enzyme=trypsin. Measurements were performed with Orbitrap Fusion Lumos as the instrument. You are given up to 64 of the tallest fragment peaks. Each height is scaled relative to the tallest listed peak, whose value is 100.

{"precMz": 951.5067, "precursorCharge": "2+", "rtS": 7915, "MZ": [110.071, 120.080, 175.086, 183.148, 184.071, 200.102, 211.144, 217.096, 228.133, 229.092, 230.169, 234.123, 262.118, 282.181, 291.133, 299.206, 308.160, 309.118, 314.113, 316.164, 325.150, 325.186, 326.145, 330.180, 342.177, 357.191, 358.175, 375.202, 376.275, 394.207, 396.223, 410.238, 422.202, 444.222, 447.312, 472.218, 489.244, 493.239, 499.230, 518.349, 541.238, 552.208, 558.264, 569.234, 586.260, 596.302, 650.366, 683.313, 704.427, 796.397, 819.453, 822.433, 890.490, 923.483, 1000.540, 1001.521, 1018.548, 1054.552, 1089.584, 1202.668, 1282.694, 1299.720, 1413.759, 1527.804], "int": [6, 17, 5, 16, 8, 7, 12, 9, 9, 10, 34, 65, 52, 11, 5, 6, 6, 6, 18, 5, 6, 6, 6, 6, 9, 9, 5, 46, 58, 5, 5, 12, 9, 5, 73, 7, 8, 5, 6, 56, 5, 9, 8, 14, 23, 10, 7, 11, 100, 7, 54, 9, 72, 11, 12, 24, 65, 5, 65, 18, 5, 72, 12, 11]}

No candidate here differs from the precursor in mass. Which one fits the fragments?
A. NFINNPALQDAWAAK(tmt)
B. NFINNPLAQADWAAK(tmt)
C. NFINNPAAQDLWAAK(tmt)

Answer: B
Matched b and y fragment ions: 14 for A, 16 for B and 12 for C.

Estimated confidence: 99%
Peak labels: 120.080 -> imm(F) | 183.148 -> PL-CO internal | 200.102 -> AQ internal | 211.144 -> PL internal | 228.133 -> IN internal | 229.092 -> NN internal | 230.169 -> tag ion | 234.123 -> a2 | 262.118 -> b2 | 282.181 -> PLA internal | 325.186 -> NPL internal | 326.145 -> NNP internal | 342.177 -> INN internal | 357.191 -> b3-H2O | 358.175 -> b3-NH3 | 375.202 -> b3 | 376.275 -> y1 | 396.223 -> NPLA internal | 410.238 -> PLAQ internal | 447.312 -> y2 | 472.218 -> b4-NH3 | 489.244 -> b4 | 518.349 -> y3 | 586.260 -> b5-NH3 | 596.302 -> PLAQAD internal | 650.366 -> y10++ | 683.313 -> b6-NH3 | 704.427 -> y4 | 796.397 -> b7-NH3 | 819.453 -> y5 | 890.490 -> y6 | 1000.540 -> y7-H2O | 1001.521 -> y7-NH3 | 1018.548 -> y7 | 1089.584 -> y8 | 1202.668 -> y9 | 1282.694 -> y10-NH3 | 1299.720 -> y10 | 1413.759 -> y11 | 1527.804 -> y12